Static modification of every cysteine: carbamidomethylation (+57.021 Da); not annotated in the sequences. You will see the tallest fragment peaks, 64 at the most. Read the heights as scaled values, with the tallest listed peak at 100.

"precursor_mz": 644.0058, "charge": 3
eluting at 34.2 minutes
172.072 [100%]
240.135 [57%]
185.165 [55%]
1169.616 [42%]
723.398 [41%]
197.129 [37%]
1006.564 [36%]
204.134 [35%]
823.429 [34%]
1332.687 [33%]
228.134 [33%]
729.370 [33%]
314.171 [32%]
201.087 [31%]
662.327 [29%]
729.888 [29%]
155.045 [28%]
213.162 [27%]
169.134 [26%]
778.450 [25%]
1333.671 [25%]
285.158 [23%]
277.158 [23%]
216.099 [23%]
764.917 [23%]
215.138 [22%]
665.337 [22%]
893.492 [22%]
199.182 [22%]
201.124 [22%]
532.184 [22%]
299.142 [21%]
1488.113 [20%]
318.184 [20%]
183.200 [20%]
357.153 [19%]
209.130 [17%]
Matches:
1) GNIAEIYYLDKGEFLGK (confidence 99%)
Molecular formula: C90H136N20O27
Calculated mass: 1928.9884 Da
Error: +3.7 ppm
Cleavages seen: 8 of 16
Neutral mass: 1928.996 Da
Annotation: b2-17 at 155.045, b2 at 172.072, y2 at 204.134, b3 at 285.158, int IAE at 314.171, int FLG at 318.184, y12(2+) at 723.398, y7 at 778.450, y14(2+) at 823.429, y9 at 1006.564, y10 at 1169.616, y11 at 1332.687

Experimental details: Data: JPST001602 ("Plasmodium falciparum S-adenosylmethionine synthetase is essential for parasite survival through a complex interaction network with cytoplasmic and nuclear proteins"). Conditions of this sample: organism: Plasmodium falciparum; strain: NF54; extract: streptavidin pull-down of biotinylated proteins; method: nanoLC-MS/MS Orbitrap Exploris 480 DDA positive mode. Proteolysis: trypsin. The method of fragmentation was HCD.